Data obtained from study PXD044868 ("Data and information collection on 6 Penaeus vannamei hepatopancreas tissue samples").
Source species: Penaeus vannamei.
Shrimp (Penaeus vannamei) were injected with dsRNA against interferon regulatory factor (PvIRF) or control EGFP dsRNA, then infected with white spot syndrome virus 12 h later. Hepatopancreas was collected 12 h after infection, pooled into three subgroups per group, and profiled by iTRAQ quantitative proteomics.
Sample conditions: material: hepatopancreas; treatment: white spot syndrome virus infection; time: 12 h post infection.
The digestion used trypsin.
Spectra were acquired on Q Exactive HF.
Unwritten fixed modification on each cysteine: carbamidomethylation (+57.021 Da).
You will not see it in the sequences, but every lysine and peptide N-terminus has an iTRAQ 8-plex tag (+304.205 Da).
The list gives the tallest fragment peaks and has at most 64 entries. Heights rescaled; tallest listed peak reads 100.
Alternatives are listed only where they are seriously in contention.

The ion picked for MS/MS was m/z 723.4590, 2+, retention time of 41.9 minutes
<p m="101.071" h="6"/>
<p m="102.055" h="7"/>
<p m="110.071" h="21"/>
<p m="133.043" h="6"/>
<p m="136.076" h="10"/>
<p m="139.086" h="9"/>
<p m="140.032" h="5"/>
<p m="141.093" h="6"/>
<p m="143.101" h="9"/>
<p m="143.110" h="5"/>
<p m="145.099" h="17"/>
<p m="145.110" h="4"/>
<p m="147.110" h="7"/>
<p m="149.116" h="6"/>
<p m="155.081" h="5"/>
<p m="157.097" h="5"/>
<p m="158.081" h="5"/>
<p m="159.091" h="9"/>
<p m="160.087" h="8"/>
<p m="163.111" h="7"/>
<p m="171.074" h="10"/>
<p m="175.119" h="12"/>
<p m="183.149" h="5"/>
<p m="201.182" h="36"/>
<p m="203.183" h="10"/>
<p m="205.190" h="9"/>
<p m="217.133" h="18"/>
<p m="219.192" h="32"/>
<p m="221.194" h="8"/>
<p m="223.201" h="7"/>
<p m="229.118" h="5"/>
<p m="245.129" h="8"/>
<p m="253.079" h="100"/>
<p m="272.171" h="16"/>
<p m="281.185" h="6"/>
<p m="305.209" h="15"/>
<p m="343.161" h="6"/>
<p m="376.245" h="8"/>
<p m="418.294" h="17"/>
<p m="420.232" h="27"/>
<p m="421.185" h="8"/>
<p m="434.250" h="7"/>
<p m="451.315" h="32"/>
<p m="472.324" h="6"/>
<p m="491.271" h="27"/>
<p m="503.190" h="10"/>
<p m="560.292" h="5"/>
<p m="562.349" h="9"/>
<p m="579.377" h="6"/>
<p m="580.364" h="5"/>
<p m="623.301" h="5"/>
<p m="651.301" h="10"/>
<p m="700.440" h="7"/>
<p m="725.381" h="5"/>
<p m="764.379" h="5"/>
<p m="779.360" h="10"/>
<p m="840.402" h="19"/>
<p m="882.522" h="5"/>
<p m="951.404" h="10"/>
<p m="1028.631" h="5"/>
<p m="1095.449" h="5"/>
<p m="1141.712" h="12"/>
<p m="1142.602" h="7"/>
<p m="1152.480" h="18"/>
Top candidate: LTTYVLK
Chance of being right: 60%
Other possibilities: n/a
Neutral mass: 1444.903 Da
Ions assigned: y_1 = 451.315; y_6 = 1028.631; b_1 = 418.294; b_5 = 882.522; immonium Y = 136.076